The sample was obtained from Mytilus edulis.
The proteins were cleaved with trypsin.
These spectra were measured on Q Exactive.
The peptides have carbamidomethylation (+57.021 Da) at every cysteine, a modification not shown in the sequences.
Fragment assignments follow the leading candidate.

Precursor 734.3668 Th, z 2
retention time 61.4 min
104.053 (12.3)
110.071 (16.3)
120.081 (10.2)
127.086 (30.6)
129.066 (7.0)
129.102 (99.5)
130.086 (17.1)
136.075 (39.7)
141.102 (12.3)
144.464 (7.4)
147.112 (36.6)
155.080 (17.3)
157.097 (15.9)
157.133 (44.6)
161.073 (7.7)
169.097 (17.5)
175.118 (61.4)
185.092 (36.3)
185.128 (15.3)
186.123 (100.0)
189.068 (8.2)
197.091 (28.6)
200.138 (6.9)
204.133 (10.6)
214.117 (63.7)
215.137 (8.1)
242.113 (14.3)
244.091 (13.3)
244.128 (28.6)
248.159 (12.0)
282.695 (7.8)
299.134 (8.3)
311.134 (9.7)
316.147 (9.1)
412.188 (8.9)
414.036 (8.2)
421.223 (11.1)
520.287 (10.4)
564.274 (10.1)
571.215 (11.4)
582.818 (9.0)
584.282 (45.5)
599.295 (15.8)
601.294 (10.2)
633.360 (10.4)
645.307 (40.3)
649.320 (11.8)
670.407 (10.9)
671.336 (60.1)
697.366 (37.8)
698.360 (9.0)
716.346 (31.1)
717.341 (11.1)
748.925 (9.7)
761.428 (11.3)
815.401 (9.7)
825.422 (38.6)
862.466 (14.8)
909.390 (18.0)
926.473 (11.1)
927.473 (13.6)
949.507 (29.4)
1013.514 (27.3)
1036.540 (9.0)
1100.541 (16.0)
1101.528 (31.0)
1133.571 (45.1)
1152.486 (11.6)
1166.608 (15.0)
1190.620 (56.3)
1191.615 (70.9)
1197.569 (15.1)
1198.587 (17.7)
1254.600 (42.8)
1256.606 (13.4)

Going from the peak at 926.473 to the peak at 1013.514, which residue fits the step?
The interval measures 87.041 and matches serine (S), residue mass 87.032.

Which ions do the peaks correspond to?
m/z 186.123: a2
m/z 214.117: b2
m/z 175.118: y1
m/z 584.282: y4
m/z 1254.600: y11
m/z 136.075: immonium Y
m/z 825.422: y6
m/z 697.366: y5
m/z 949.507: y8-CH4SO
m/z 197.091: b2-NH3
m/z 1013.514: y8
m/z 1100.541: y9
m/z 599.295: y10²⁺
m/z 1197.569: y10
m/z 242.113: internal-GPS
m/z 104.053: immonium M
m/z 761.428: y6-CH4SO
m/z 926.473: y7
m/z 421.223: y3
m/z 520.287: y4-CH4SO
m/z 1036.540: y9-CH4SO

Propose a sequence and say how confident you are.
NVGPSSTQLYM[+15.9949]VR (confidence 99%)